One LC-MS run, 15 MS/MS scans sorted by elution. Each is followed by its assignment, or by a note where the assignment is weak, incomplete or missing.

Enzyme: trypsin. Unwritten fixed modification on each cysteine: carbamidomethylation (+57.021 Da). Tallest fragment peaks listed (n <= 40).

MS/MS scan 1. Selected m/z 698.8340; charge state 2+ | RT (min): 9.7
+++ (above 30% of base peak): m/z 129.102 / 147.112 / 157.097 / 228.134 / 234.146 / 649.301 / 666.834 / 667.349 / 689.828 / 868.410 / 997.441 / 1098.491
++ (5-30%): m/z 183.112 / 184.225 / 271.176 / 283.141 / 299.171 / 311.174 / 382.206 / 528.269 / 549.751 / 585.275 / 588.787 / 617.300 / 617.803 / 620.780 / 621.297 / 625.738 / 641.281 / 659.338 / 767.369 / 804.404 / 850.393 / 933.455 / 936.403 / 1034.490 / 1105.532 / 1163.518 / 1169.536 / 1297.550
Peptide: VGAATETEM[Dioxidation]KEAK (confidence 0.85); or anything else (confidence 0.15)
Theoretical neutral mass: 1395.6552 Da | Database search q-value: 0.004
Marked peaks: 129.102 -> a2 | 147.112 -> y1 | 157.097 -> b2 | 228.134 -> b3 | 271.176 -> a4 | 299.171 -> b4 | 382.206 -> b5-H2O | 549.751 -> y9++ | 585.275 -> y10++ | 620.780 -> y11++ | 621.297 -> y5-NH3 | 649.301 -> y12++ | 689.828 -> prec-H2O++ | 767.369 -> y6 | 850.393 -> y7-H2O | 868.410 -> y7 | 997.441 -> y8 | 1098.491 -> y9 | 1169.536 -> y10

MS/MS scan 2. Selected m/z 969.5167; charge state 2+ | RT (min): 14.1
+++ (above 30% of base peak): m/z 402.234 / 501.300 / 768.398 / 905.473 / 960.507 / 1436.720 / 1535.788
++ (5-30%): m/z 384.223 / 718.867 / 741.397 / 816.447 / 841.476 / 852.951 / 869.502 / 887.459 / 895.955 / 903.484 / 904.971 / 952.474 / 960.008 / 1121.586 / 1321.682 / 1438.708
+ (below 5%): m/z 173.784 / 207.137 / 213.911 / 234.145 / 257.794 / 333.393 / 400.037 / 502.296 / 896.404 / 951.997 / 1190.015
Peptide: IRNANTAKHDTVDVPASK selected as M+1 (confidence 0.90)
Theoretical neutral mass: 1936.0126 Da | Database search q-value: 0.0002
Marked peaks: 234.145 -> y2 | 384.223 -> y4-H2O | 402.234 -> y4 | 501.300 -> y5 | 718.867 -> b13++ | 741.397 -> b7 | 768.398 -> b14++ | 816.447 -> y8 | 869.502 -> b8 | 887.459 -> b17-NH3++ | 895.955 -> b17++ | 903.484 -> y17-H2O++ | 960.008 -> prec-H2O++ | 960.507 -> prec-NH3++ | 1121.586 -> b10 | 1321.682 -> b12 | 1436.720 -> b13 | 1535.788 -> b14

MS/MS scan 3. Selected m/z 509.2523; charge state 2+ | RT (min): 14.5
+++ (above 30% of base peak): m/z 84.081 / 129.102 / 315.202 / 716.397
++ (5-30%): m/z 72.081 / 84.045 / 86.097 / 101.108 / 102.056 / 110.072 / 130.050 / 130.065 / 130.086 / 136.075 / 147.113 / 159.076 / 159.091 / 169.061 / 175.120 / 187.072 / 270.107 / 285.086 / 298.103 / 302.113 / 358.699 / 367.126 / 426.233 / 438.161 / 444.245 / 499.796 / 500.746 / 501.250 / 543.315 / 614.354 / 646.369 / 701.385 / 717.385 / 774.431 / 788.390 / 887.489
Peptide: EGESAVEPAK selected as M+1 (confidence 0.99)
Theoretical neutral mass: 1015.4822 Da | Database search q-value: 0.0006
Marked peaks: 72.081 -> imm. V | 84.045 -> imm. E-H2O | 84.081 -> imm. K-NH3 | 101.108 -> imm. K | 102.056 -> a1 | 129.102 -> y1-H2O | 130.086 -> y1-NH3 | 147.113 -> y1 | 159.076 -> a2 | 169.061 -> b2-H2O | 187.072 -> b2 | 298.103 -> b3-H2O | 315.202 -> y3 | 426.233 -> y4-H2O | 444.245 -> y4 | 543.315 -> y5 | 614.354 -> y6 | 701.385 -> y7

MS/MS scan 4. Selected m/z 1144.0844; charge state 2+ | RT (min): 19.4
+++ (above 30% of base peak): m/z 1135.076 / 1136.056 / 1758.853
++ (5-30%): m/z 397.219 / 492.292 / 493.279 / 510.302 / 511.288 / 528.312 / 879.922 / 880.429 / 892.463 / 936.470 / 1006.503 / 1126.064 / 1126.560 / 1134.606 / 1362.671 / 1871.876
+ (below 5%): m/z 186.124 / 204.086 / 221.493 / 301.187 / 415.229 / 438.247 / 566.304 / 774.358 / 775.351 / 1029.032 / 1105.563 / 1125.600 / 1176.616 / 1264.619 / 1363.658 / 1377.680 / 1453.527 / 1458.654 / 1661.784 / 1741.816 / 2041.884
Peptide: QTGKLPGNQGEAVNPTQQHGPK selected as M+1 (confidence 0.99)
Theoretical neutral mass: 2285.1513 Da | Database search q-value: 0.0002
Marked peaks: 186.124 -> internal GK | 301.187 -> y3 | 397.219 -> b4-H2O | 415.229 -> b4 | 438.247 -> y4 | 510.302 -> b5-H2O | 511.288 -> b5-NH3 | 528.312 -> b5 | 566.304 -> y5 | 879.922 -> y17++ | 880.429 -> y17++ M+1 | 892.463 -> y8 | 936.470 -> y18++ | 1006.503 -> y9 | 1029.032 -> y20++ | 1105.563 -> y10 | 1135.076 -> prec-NH3++ | 1176.616 -> y11 | 1362.671 -> y13 | 1377.680 -> b14-NH3 | 1661.784 -> y16 | 1741.816 -> y17-NH3 | 1758.853 -> y17

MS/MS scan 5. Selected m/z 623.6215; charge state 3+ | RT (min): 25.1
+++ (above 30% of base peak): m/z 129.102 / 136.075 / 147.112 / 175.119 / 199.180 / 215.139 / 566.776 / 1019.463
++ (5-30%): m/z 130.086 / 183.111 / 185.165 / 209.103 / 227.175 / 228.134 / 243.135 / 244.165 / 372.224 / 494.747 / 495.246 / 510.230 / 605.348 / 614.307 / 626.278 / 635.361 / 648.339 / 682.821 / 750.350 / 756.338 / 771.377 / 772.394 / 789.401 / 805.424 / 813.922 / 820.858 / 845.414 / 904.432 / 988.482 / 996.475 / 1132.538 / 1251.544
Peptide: LNEM[Oxidation]IEDGTVKEDACK selected as M+1 (confidence 0.90)
Theoretical neutral mass: 1866.8339 Da | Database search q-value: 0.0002
Marked peaks: 129.102 -> y1-H2O | 130.086 -> y1-NH3 | 147.112 -> y1 | 228.134 -> b2 | 626.278 -> y11++ | 682.821 -> y12++ | 750.350 -> y6 | 756.338 -> y13++ | 820.858 -> y14++ | 1251.544 -> y11

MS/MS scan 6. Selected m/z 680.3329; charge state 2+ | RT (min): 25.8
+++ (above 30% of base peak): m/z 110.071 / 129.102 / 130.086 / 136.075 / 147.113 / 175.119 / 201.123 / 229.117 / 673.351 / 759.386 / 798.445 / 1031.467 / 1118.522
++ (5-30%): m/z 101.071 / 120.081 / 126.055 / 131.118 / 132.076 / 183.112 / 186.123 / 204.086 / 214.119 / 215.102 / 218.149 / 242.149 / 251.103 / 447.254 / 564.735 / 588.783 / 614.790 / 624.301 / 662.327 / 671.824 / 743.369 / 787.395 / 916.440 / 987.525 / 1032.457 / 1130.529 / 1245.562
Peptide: IDVDENPETAQK selected as M+1 (confidence 0.90)
Theoretical neutral mass: 1357.6361 Da | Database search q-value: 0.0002
Marked peaks: 101.071 -> imm. Q | 129.102 -> y1-H2O | 130.086 -> y1-NH3 | 147.113 -> y1 | 201.123 -> a2 | 229.117 -> b2 | 447.254 -> y4 | 673.351 -> y6 | 787.395 -> y7 | 916.440 -> y8 | 1031.467 -> y9 | 1130.529 -> y10 | 1245.562 -> y11

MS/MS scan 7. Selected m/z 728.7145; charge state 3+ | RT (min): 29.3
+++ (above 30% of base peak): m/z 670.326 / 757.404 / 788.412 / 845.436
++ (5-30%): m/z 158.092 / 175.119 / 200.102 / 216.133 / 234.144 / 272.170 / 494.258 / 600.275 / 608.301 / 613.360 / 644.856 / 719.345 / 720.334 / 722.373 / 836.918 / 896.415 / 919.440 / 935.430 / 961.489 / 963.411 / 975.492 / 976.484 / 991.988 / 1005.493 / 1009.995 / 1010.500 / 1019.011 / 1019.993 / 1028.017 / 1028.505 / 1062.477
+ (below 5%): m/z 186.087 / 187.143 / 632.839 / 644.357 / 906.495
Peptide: NAVNRDPEVIRPVDNPYSK selected as M+1 (confidence 0.90)
Theoretical neutral mass: 2182.1131 Da | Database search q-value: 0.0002
Marked peaks: 158.092 -> a2 | 186.087 -> b2 | 216.133 -> y2-H2O | 234.144 -> y2 | 494.258 -> y4 | 608.301 -> y5 | 632.839 -> b11++ | 644.357 -> y11++ | 644.856 -> y11++ M+1 | 670.326 -> b6 | 722.373 -> prec-H2O+++ | 757.404 -> y13++ | 788.412 -> b14++ | 836.918 -> b15-NH3++ | 845.436 -> b15++ | 896.415 -> b8 | 919.440 -> y8 | 975.492 -> b17++ | 1009.995 -> b18-H2O++ | 1010.500 -> b18-NH3++ | 1019.011 -> b18++

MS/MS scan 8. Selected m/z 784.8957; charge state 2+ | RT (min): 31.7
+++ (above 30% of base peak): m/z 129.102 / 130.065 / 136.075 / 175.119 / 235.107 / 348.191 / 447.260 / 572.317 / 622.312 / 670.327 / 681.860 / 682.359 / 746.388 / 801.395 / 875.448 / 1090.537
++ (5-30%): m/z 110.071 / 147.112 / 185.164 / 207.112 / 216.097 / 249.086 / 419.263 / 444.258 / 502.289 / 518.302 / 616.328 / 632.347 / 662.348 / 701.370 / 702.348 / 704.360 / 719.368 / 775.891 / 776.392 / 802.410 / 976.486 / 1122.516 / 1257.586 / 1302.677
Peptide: unassigned

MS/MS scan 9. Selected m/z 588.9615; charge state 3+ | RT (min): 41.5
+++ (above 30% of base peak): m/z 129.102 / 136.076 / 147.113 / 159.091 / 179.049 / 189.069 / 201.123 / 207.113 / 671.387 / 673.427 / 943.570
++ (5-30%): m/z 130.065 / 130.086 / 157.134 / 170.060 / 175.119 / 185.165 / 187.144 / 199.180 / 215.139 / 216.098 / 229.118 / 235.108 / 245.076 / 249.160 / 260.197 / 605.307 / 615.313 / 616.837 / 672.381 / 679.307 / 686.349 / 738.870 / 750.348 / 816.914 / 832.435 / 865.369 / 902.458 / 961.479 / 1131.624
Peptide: MGVDETGMGNVGDKILK selected as M+1 (confidence 0.99)
Theoretical neutral mass: 1762.8594 Da | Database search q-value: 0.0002
Marked peaks: 129.102 -> y1-H2O | 130.086 -> y1-NH3 | 147.113 -> y1 | 187.144 -> y3++ | 189.069 -> b2 | 260.197 -> y2 | 616.837 -> y12++ | 673.427 -> y6 | 738.870 -> y14++ | 816.914 -> y16++ | 1131.624 -> y11

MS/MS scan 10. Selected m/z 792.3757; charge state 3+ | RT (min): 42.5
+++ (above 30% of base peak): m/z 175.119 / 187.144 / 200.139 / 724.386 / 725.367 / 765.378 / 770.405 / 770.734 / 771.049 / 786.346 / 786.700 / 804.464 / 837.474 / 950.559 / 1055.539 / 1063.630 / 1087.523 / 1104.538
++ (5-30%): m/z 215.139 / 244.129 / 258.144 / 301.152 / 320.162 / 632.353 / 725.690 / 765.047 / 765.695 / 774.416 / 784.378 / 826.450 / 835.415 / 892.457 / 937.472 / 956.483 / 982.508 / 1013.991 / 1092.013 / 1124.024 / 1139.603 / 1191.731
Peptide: KGDTFSCM[Oxidation]VGHEALPLAFTQK and a sodium ion in place of a proton (+21.982 Da), position not fixed by the fragments (confidence 0.30); or anything else (confidence 0.70)
Marked peaks: 258.144 -> y2-NH3 | 301.152 -> b3 | 771.049 -> prec-CH4SO+++ | 786.346 -> b14++ | 786.700 -> prec-NH3+++ | 804.464 -> y7 | 1092.013 -> y20-CH4SO++ | 1124.024 -> y20++ | 1139.603 -> y10

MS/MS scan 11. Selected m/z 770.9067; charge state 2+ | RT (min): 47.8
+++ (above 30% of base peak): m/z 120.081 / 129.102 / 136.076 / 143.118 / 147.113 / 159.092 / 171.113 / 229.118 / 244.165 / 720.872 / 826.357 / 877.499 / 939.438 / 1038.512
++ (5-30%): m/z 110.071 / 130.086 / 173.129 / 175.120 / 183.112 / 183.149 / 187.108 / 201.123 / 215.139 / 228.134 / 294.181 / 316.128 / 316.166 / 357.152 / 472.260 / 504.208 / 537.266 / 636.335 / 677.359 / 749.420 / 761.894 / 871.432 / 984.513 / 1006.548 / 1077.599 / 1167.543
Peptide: VSFEAEKLVENFK selected as M+1 (confidence 0.99)
Theoretical neutral mass: 1538.7981 Da | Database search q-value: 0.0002
Marked peaks: 120.081 -> imm. F | 129.102 -> y1-H2O | 130.086 -> y1-NH3 | 147.113 -> y1 | 187.108 -> b2 | 294.181 -> y2 | 316.166 -> b3-H2O | 537.266 -> y4 | 636.335 -> y5 | 677.359 -> y11++ | 720.872 -> y12++ | 749.420 -> y6 | 761.894 -> prec-NH3++ | 1006.548 -> y8 | 1077.599 -> y9

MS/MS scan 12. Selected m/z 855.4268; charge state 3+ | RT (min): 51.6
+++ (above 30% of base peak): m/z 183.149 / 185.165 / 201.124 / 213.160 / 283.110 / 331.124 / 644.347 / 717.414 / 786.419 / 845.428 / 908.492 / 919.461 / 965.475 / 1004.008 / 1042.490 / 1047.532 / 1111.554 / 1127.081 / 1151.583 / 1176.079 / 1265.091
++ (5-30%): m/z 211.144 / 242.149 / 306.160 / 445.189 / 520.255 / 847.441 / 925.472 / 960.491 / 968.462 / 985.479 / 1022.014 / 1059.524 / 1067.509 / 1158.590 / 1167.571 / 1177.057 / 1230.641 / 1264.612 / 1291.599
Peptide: VLESQSANWSTDEAKTVTAGLLDK selected as M+1 (confidence 0.85); or anything else (confidence 0.15)
Theoretical neutral mass: 2562.2813 Da | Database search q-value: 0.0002
Marked peaks: 185.165 -> a2 | 213.160 -> b2 | 242.149 -> internal AGL | 717.414 -> y7 | 960.491 -> y18++ | 1004.008 -> y19++ | 1059.524 -> y20-NH3++ | 1111.554 -> y21++ | 1151.583 -> b22++ | 1167.571 -> y22-NH3++ | 1176.079 -> y22++

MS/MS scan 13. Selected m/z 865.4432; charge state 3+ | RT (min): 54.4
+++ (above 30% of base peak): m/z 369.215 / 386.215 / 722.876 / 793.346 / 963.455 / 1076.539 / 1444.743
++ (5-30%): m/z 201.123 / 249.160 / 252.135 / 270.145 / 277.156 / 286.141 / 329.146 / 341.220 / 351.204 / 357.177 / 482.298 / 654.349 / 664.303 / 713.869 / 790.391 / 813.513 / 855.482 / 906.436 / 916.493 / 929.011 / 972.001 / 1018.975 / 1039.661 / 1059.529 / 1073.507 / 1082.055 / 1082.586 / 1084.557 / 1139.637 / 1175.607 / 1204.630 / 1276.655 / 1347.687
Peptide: AAADVYM[Oxidation]FANDQLEPLIKAN[Deamidated]AIAK (confidence 0.45); or anything else (confidence 0.55)
Marked peaks: 201.123 -> y2-NH3 | 329.146 -> b4 | 855.482 -> y16++ | 929.011 -> y17++ | 1039.661 -> y10

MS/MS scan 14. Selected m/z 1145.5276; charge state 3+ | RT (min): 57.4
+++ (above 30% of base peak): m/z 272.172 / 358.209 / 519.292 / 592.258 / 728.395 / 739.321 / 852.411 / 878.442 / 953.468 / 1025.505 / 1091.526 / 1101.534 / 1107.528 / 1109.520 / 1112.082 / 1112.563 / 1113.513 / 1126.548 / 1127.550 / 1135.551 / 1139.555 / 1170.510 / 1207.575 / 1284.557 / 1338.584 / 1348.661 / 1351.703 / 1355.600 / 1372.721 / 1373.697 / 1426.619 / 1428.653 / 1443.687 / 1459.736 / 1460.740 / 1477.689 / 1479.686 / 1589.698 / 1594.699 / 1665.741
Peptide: GKVSFPFDNGWYLNAFYAANGCTIFGDGTDK selected as M+2 (confidence 0.65); or GKVSFPFDN[Deamidated]GWYLNAFYAANGCTIFGDGTDK selected as M+1 (confidence 0.15); or GKVSFPFDNGWYLN[Deamidated]AFYAANGCTIFGDGTDK selected as M+1 (confidence 0.05)
Either deamidation, or the instrument picked a heavier isotope.
Marked peaks (top candidate): 519.292 -> b5 | 592.258 -> y6 | 739.321 -> y7 | 852.411 -> y8 | 878.442 -> b8 | 953.468 -> y9 | 1170.510 -> y11 | 1284.557 -> y12 | 1338.584 -> y13-NH3 | 1355.600 -> y13 | 1426.619 -> y14 | 1589.698 -> y15

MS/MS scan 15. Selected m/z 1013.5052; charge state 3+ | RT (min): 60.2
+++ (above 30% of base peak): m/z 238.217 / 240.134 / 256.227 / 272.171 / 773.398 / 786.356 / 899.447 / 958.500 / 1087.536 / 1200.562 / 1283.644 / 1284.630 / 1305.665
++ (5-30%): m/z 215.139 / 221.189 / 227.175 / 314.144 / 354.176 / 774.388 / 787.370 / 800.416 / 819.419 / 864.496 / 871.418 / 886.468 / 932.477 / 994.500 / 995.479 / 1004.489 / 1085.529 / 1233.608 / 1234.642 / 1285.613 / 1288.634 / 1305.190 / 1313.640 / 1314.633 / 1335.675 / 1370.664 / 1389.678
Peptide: SSVETARDSLSDKIAYLTEFLGGEYER selected as M+2 (confidence 0.45); or IDLEDGEVKGVWEINGSWTGTVNKYTK (confidence 0.05); or anything else (confidence 0.50)
The fragments do not clearly separate these candidates.
Marked peaks (top candidate): 774.388 -> y13++ | 1087.536 -> y19-NH3++ | 1200.562 -> y10 | 1285.613 -> b24++ | 1313.640 -> y11 | 1314.633 -> y11 M+1